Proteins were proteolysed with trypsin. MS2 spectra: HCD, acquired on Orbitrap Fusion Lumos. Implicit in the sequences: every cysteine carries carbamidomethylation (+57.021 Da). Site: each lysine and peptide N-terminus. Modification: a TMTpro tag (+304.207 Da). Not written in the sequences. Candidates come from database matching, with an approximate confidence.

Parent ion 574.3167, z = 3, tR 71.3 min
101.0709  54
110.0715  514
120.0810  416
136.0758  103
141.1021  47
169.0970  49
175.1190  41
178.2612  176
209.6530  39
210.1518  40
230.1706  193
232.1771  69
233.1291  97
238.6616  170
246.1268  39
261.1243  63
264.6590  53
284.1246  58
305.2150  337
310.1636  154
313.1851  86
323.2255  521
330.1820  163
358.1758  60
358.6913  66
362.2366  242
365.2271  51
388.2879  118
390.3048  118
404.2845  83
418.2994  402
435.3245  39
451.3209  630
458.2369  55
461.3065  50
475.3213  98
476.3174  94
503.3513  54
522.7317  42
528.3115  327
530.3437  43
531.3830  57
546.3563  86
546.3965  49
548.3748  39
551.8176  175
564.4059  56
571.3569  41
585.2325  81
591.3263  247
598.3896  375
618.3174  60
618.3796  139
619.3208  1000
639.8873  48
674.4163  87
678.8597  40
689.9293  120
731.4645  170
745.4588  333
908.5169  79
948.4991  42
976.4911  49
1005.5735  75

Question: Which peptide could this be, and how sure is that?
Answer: GPCPPYFFK 0.99

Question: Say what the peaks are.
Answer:
120.0810 F immonium
136.0758 Y immonium
305.2150 cleaved tag
358.1758 int(PPY)
362.2366 b1
451.3209 y1
551.8176 y6++
591.3263 a3
598.3896 y2
619.3208 b3
745.4588 y3
908.5169 y4
948.4991 a6
976.4911 b6
1005.5735 y5

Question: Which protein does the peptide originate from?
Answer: Titin (Ttn, A2ASS6), residues 3621 to 3629.

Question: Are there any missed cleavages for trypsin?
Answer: Count: 0.